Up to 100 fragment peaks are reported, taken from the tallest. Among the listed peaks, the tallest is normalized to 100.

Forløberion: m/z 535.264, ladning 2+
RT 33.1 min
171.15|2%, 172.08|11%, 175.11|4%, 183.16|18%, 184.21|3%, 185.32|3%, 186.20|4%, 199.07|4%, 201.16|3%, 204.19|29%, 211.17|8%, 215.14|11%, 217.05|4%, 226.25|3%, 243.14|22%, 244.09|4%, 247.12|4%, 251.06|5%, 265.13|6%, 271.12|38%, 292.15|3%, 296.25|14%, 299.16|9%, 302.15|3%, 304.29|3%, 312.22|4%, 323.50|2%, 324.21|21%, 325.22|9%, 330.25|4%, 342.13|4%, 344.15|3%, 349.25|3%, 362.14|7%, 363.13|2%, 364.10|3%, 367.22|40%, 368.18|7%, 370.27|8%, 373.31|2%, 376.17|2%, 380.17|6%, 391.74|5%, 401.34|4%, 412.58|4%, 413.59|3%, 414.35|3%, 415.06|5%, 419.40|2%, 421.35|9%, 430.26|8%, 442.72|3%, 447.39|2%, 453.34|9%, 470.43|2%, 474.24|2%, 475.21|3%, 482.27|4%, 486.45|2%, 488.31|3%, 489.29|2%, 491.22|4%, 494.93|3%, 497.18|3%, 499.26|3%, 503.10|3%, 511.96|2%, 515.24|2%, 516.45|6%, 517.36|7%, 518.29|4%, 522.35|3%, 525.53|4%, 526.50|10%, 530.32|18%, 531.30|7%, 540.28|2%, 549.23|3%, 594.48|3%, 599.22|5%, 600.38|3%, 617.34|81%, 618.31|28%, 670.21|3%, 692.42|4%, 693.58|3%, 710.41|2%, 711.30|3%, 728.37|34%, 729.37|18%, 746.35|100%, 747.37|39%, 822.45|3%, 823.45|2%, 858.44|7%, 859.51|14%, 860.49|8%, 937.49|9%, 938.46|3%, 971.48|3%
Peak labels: y2 +GK (204.19), y3 +Y (367.22), y4 +Y (530.32), y5 +S (617.34), y6 +E (746.35), y7 +I (859.51), b2 +[Gln->pyro-Glu]-QV (211.17), b3 +I (324.21), b4 +E (453.34), b5 +S (540.28), y2-H2O (186.20), y3-H2O (349.25), y7-H2O²⁺ (421.35), b5-H2O (522.35), a2 (183.16), a3 (296.25), precursor-H2O²⁺ (526.50), y3 iso1 (368.18), y4 iso1 (531.30), y5 iso1 (618.31), y6 iso1 (747.37), y7 iso1 (860.49)
Putative IDs:
  [Gln->pyro-Glu]-QVIESYYGK	almost certain, 99%
Formula: C50H72N10O16
Calculated monoisotopic mass: 1068.5128 Da
Explained intensity: 53%
Cleavages seen: 6 of 8
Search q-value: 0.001
Observed mass: 1068.513 Da
Stretches of unproven order: Q1-V2, G8-K9

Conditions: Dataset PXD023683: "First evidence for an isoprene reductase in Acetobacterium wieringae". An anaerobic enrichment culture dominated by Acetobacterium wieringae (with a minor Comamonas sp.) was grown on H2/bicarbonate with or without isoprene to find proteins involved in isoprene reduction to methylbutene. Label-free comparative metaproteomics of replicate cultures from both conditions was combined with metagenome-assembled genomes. Sample details: organism: enrichment culture (Acetobacterium wieringae and Comamonas sp.); material: cells; medium: H2/bicarbonate minimal medium; treatment: isoprene; time: 10 days. The digestion used trypsin. Spectra from Orbitrap Fusion Lumos, fragmentation method HCD. Expect fragment mass errors of up to 0.5 m/z.